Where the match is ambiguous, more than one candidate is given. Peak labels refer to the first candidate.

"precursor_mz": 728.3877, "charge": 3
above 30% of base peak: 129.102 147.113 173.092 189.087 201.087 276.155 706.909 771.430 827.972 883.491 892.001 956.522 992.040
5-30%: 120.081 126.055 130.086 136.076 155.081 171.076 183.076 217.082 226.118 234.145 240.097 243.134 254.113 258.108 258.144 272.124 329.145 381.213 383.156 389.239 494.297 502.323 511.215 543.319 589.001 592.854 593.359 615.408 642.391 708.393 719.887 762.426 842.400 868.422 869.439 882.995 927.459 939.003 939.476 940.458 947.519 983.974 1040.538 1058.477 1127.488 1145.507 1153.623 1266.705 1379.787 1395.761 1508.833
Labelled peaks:
| m/z | ion |
|---|---|
| 147.11 | y(1) |
| 276.16 | y(2) |
| 389.24 | y(3) |
| 502.32 | y(4) |
| 615.41 | y(5) |
| 543.32 | y(9)^2+ |
| 592.85 | y(10)^2+ |
| 642.39 | y(11)^2+ |
| 706.91 | y(12)^2+ |
| 771.43 | y(13)^2+ |
| 827.97 | y(14)^2+ |
| 892.00 | y(15)^2+ |
| 956.52 | y(16)^2+ |
| 992.04 | y(17)^2+ |
| 201.09 | b(2) |
| 272.12 | b(3) |
| 129.10 | y(1)-18 |
| 130.09 | y(1)-17 |
| 258.14 | y(2)-18 |
| 762.43 | y(13)-18^2+ |
| 883.00 | y(15)-18^2+ |
| 883.49 | y(15)-17^2+ |
| 947.52 | y(16)-18^2+ |
| 183.08 | b(2)-18 |
| 254.11 | b(3)-18 |
| 383.16 | b(4)-18 |
| 511.22 | b(5)-18 |
| 173.09 | a(2) |
| 240.10 | internal EQ-18 |
| 243.13 | internal LE |
| 258.11 | internal EQ |
| 329.15 | internal AEQ |
| 593.36 | y(10)^2+ isotope |
Likeliest peptide: EAAEQLEEVVRQGEILLEK
Estimated probability: 0.99
PTMs: none; Chemical formula: C94H159N25O34; Precursor error: -3.1 ppm; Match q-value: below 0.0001; Species: Trichoplusia ni; Residues whose order the peaks leave open: E1-A2, R11-E14

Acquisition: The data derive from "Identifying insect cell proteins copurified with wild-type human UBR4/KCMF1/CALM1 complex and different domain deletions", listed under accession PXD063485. Taxon: Trichoplusia ni. The proteins were cleaved with trypsin. Measured on Orbitrap Exploris 480 (HCD).